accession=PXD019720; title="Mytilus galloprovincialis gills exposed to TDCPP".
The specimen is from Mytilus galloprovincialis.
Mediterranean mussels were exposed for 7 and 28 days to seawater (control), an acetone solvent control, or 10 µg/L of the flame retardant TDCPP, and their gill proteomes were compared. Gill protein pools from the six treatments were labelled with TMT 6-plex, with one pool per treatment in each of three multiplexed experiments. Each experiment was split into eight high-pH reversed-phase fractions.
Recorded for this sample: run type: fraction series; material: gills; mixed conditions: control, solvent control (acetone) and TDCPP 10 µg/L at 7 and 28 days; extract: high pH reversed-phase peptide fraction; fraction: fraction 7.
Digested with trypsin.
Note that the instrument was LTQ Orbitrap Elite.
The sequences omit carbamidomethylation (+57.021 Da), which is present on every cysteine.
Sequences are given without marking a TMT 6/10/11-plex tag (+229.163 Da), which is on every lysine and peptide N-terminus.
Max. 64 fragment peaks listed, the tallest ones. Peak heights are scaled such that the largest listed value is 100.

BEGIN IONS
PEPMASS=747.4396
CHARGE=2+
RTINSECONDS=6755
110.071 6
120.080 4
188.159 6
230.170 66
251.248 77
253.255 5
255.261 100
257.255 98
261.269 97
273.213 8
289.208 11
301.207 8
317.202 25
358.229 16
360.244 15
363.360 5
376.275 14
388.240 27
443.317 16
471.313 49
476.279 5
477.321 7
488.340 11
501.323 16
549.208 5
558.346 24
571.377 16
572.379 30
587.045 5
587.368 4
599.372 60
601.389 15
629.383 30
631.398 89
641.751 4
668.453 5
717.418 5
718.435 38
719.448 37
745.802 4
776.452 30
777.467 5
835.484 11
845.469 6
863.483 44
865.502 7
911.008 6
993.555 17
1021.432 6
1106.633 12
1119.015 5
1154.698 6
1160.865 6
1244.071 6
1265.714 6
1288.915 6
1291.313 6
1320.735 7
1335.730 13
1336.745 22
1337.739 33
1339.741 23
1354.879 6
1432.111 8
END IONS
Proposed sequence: SALGAFSPGTK 0.99
Mods: only the fixed ones
Elemental formula: C62[13C]8H114N14[15N]2O19
Theoretical neutral mass: 1492.8655 Da
Matched intensity: 37%
Cleavages seen: 9 of 10
Observed mass: 1492.865 Da
Order not shown by the fragments: P8-G9
Ions assigned: y1 at 376.275, y2 at 477.321, y4 at 631.398, y5 at 718.435, y6 at 865.502, y8 at 993.555, y9 at 1106.633, b1 at 317.202, b2 at 388.240, b3 at 501.323, b4 at 558.346, b5 at 629.383, b6 at 776.452, b7 at 863.483, b7-H2O at 845.469, a1 at 289.208, a2 at 360.244, a5 at 601.389, a7 at 835.484, immonium F at 120.080, intact tag at 230.170